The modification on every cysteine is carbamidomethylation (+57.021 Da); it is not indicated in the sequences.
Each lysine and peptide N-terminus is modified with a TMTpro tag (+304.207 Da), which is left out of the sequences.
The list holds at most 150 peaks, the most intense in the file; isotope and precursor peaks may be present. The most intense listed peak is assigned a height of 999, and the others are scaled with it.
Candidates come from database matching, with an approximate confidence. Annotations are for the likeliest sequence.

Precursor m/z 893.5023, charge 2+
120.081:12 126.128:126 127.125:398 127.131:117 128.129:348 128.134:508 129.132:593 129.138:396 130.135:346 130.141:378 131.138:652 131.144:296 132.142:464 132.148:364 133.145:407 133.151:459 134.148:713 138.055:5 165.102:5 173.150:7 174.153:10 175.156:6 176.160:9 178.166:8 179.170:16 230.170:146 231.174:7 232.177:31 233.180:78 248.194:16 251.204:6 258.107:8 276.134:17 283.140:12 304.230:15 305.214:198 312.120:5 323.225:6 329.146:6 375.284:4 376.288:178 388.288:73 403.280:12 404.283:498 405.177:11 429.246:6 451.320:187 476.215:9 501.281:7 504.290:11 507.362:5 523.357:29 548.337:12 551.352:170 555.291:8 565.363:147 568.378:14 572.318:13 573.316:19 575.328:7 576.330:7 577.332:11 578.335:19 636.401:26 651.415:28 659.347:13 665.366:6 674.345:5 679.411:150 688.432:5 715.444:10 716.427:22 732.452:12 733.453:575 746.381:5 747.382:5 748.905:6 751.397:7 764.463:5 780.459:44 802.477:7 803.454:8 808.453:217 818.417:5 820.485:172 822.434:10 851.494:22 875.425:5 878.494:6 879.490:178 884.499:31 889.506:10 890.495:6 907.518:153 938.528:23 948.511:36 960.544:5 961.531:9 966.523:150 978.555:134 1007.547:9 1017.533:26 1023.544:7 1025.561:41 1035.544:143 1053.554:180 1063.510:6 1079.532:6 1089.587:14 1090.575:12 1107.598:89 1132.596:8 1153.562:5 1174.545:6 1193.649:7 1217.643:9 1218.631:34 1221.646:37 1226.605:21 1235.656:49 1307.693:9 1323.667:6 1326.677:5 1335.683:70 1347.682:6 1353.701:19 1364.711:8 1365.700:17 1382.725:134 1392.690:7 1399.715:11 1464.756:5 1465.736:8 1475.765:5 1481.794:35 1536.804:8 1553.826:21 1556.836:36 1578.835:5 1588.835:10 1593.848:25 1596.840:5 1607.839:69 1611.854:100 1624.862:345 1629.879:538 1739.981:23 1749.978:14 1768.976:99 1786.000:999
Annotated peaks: 451.320 = y1 +K, 565.363 = y2 +N, 636.401 = y3 +A, 733.453 = y4 +P, 820.485 = y5 +S, 907.518 = y6 +S, 978.555 = y7 +A, 1107.598 = y8 +E, 1235.656 = y9 +Q, 1382.725 = y10 +F, 404.283 = b1 +V, 551.352 = b2 +F, 679.411 = b3 +Q, 808.453 = b4 +E, 879.490 = b5 +A, 966.523 = b6 +S, 1053.554 = b7 +S, 1221.646 = b9 +PA, 1335.683 = b10 +N, 548.337 = y2-NH3, 715.444 = y4-H2O, 716.427 = y4-NH3, 802.477 = y5-H2O, 803.454 = y5-NH3, 889.506 = y6-H2O, 890.495 = y6-NH3, 960.544 = y7-H2O, 961.531 = y7-NH3, 1089.587 = y8-H2O, 1090.575 = y8-NH3, 1217.643 = y9-H2O, 1218.631 = y9-NH3, 1364.711 = y10-H2O, 1365.700 = y10-NH3, 948.511 = b6-H2O, 1035.544 = b7-H2O, 1132.596 = b8-H2O, 376.288 = a1, 523.357 = a2, 651.415 = a3, 780.459 = a4, 851.494 = a5, 938.528 = a6, 1025.561 = a7, 1193.649 = a9, 1307.693 = a10, 884.499 = precursor-H2O++, 1786.000 = precursor, 258.107 = internal QE, 276.134 = internal FQ, 283.140 = internal PAN, 329.146 = internal QEA, 405.177 = internal FQE, 476.215 = internal FQEA, 120.081 = Imm-F, 305.214 = intact tag, 126.128 = tag reporter, 127.125 = tag reporter, 127.131 = tag reporter, 128.129 = tag reporter, 128.134 = tag reporter, 129.132 = tag reporter, 129.138 = tag reporter, 130.135 = tag reporter, 130.141 = tag reporter, 131.138 = tag reporter, 131.144 = tag reporter, 132.142 = tag reporter, 132.148 = tag reporter, 133.145 = tag reporter, 133.151 = tag reporter, 134.148 = tag reporter
Match: VFQEASSPANK, almost certain
Modified residues: only the fixed ones
Calculated monoisotopic mass: 1784.9918 Da
Share of listed intensity explained: 85%
Bonds covered: 10 of 10
Taxon: Python bivittatus
Neutral mass: 1784.990 Da
Order not shown by the fragments: none

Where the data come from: The sample was prepared from Python bivittatus. Sample details: material: heart ventricle tissue; mixed: pooled feeding timepoints (TMT multiplex). Peptides were produced with trypsin as the protease. The peptides were measured on Q Exactive HF-X. Multiply charged fragments may be listed at their singly charged m/z, since the data were charge-deconvoluted.